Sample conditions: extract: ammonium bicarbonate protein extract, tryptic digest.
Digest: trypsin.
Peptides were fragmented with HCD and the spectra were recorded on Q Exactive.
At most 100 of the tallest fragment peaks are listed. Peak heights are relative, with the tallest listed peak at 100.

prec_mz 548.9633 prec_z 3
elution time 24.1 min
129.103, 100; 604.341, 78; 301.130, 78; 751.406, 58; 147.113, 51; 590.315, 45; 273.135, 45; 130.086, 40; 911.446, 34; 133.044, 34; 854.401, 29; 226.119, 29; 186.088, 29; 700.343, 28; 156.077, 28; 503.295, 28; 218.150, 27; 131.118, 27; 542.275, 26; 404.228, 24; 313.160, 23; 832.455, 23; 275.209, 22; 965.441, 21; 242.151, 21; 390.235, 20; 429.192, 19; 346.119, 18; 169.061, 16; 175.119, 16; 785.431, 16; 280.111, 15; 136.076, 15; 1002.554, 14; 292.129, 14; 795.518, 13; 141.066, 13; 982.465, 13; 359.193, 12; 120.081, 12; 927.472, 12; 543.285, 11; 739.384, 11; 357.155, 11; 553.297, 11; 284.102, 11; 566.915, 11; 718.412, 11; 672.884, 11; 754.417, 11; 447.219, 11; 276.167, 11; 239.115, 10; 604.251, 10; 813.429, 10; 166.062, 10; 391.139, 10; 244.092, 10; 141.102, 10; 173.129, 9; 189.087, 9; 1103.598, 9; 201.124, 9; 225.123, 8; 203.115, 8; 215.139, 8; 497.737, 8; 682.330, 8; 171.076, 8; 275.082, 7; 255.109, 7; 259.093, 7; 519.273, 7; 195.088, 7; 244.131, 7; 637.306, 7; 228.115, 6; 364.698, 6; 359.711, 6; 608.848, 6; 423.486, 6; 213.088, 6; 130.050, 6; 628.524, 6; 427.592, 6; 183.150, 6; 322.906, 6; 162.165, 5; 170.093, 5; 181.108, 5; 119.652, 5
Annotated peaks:
- y1-H2O, 129.103
- b2, 301.130
- y1, 147.113
- y6, 590.315
- a2, 273.135
- y1-NH3, 130.086
- internal TAA-H2O, 226.119
- b7, 700.343
- y2, 218.150
- b5, 542.275
- b6-H2O²⁺, 313.160
- y8, 832.455
- internal GAL, 242.151
- y4, 390.235
- b4, 429.192
- a8, 785.431
- imm(Y), 136.076
- y10, 1002.554
- internal YGA, 292.129
- b9, 927.472
- precursor-NH3³⁺, 543.285
- y7, 718.412
- y14²⁺, 672.884
- y15²⁺, 754.417
- b8, 813.429
- y11, 1103.598
- y2-NH3, 201.124
- b7-H2O, 682.330
- y5, 519.273
- internal TAA, 244.131
- y7²⁺, 359.711
- y12²⁺, 608.848
Proposed peptide: HYGALTGLNKAETAAK (0.99)
Monoisotopic mass: 1643.8631 Da | Error: +3.0 ppm | Matched intensity: 47% | Order not fixed by the main ion series: G3-A4, T13-A14